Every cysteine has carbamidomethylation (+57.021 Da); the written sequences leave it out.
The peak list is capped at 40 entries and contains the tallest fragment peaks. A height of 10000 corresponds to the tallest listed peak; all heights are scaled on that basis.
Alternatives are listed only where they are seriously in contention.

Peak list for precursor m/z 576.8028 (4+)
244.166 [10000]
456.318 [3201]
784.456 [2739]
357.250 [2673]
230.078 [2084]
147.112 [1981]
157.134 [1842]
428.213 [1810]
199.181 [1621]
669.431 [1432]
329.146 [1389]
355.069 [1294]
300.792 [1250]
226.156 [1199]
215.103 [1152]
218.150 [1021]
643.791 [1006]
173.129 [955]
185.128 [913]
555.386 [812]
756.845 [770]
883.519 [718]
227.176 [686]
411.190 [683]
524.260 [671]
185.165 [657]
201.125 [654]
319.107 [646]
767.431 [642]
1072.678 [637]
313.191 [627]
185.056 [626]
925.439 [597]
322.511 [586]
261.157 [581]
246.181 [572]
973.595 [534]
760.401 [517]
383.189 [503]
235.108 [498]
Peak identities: 147.112 y1 +K, 244.166 y2 +P, 357.250 y3 +L, 456.318 y4 +V, 555.386 y5 +V, 669.431 y6 +N, 784.456 y7 +D, 883.519 y8 +V, 230.078 b2 +DN, 226.156 y2-H2O, 767.431 y7-NH3, 235.108 b4-H2O^2+, 173.129 internal LS-CO, 201.125 internal LS, 215.103 internal VD, 261.157 internal FL, 329.146 internal VDN, 428.213 internal VVDN
Top candidate: DNKESYHFLSTVVDNVVLPK, probability 0.90
Explained intensity: 65%; Cleavages seen: 9 of 19; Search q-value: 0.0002; From protein: Liver carboxylesterase 1F (Ces1f, Q64573); Species: Rattus norvegicus

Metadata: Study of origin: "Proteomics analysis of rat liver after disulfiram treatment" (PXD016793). The sample was taken from Rattus norvegicus. Sample details: strain: Sprague-Dawley; material: liver; treatment: none (standard diet alone); dose: 0 mg/kg body weight; medium: standard diet; time: 12 weeks. Cleaved with trypsin. The spectra come from Q Exactive, and fragmentation was by HCD.